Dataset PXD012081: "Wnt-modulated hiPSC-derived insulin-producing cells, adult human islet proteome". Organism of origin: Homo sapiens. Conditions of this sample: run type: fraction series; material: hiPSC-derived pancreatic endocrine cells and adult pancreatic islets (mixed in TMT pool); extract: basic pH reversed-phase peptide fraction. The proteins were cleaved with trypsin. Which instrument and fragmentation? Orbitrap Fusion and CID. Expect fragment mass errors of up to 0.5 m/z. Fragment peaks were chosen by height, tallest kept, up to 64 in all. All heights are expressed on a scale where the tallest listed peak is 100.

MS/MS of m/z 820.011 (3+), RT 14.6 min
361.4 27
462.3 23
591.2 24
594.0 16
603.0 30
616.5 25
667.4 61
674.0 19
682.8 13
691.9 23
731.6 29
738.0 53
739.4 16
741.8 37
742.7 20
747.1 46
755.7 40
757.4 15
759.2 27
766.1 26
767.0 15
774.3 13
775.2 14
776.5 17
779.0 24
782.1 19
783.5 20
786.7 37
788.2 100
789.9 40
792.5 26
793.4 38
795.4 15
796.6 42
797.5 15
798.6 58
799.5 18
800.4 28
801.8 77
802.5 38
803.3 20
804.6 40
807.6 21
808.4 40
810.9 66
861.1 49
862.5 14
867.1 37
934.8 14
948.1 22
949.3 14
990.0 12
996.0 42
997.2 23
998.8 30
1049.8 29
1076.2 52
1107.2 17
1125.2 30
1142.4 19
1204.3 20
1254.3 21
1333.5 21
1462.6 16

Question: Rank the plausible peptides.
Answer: [TMT6plex]-QEEMNSQQEEEEM[Oxidation]ETDAR
Certainty: confident, 99%

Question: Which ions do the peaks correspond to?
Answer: {"b9(2+)": 667.4, "y6": 738.0, "b7": 1076.2, "b5 or b12(2+)": 861.1, "b4": 747.1, "y8": 996.0, "b11(2+)": 796.6, "y12(2+)": 755.7, "y7": 867.1, "y9": 1125.2, "b14(2+)": 998.8, "b10(2+)": 731.6, "y5": 591.2, "y11(2+)": 691.9, "y8 isotope": 997.2, "b6": 948.1, "y10": 1254.3, "b8": 1204.3, "b17(2+)": 1142.4, "b16(2+) or y9-18": 1107.2, "b6 isotope": 949.3}